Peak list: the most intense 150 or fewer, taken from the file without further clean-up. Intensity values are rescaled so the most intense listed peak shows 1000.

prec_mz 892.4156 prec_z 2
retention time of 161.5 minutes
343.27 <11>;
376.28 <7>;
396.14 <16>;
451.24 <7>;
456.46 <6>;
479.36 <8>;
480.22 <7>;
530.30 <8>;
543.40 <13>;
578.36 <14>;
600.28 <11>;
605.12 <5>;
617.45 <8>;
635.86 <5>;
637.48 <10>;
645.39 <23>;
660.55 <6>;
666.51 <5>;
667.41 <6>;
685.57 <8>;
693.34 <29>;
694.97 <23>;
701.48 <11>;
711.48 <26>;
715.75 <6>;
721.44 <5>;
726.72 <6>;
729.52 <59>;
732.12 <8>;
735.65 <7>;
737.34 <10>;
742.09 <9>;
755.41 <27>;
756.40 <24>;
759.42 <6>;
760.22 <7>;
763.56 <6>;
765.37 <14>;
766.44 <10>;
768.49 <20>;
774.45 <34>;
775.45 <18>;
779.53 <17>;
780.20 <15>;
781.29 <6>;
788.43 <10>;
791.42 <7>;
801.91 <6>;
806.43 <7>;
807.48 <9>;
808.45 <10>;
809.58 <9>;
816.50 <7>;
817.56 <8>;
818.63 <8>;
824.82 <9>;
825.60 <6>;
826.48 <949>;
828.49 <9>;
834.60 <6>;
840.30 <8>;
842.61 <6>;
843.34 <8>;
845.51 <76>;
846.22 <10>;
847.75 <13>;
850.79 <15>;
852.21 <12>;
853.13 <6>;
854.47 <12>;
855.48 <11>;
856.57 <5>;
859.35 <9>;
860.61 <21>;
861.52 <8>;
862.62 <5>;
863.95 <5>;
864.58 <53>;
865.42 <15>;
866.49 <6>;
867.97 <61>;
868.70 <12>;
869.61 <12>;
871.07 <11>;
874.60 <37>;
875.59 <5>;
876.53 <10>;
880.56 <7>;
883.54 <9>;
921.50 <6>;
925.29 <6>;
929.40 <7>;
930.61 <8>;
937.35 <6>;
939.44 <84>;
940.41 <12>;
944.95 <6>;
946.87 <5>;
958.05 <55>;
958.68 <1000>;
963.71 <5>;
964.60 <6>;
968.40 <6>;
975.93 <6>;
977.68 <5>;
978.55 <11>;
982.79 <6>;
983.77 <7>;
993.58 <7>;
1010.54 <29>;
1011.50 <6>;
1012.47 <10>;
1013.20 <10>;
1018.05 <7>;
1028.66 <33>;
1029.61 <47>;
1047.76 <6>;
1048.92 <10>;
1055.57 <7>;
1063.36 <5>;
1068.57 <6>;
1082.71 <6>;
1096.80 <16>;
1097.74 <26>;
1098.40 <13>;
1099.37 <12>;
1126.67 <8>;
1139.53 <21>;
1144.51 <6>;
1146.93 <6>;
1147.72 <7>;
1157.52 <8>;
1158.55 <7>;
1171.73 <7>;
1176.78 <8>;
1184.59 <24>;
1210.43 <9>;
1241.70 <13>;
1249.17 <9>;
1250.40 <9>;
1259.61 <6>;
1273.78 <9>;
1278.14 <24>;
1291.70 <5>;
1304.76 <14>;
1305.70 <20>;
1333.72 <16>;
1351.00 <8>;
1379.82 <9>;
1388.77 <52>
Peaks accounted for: y6 (729.52), y7 (826.48), y8 (939.44), y9 (1010.54), y10 (1139.53), b4 (645.39), b5 (774.45), b6 (845.51), b7 (958.68), b9 (1184.59), b11 (1388.77), b5 M+1 (775.45), y8 M+1 (940.41), y9 M+1 (1011.50)
Rank 1: (tmt)-ENTAEALPEGFFDD
Estimated probability: 99%
Mods: a TMT 6/10/11-plex tag on the N-terminus | Calculated mass: 1782.8151 Da | Precursor error: +0.9 ppm | Share of listed intensity explained: 61% | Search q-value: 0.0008 | Source protein: Zinc finger protein 830 (ZNF830, Q96NB3) | Location: 240-253 | Protein's organism: Homo sapiens | Observed mass: 1782.817 Da | Specificity: one end was not made by the enzyme | Order not fixed by the main ion series: E1-A4, G10-F11, F12-D14

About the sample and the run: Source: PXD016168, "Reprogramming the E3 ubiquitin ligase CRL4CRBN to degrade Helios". Source organism: Homo sapiens. The peptides result from digestion with trypsin. Mass spectrometer: Orbitrap Fusion Lumos. Fragmentation method: CID. MS2 resolution: low (0.5 m/z tolerance).